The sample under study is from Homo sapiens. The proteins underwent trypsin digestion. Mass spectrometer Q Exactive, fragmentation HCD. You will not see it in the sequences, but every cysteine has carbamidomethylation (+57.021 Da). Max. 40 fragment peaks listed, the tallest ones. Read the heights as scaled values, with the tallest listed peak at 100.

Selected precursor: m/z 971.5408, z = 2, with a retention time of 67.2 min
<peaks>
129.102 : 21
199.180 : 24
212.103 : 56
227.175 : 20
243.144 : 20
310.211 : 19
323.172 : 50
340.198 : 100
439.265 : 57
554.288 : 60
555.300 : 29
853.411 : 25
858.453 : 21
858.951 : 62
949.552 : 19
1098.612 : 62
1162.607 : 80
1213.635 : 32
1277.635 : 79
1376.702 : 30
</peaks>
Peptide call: ILPNKVDPLVSLMM(ox)VEK (about even); else ILPNKVDPLVSLM(ox)MVEK (less likely)
Species: Homo sapiens
Neutral mass: 1941.067 Da
Labelled peaks for the first candidate:
m/z 853.411: y7
m/z 1162.607: y10
m/z 1277.635: y11
m/z 1376.702: y12
m/z 858.453: y15++
m/z 227.175: b2
m/z 439.265: b8++
m/z 129.102: y1-H2O
m/z 1098.612: y10-CH4SO
m/z 1213.635: y11-CH4SO
m/z 199.180: a2
m/z 310.211: PLV internal
m/z 340.198: PNK internal
m/z 554.288: PNKVD internal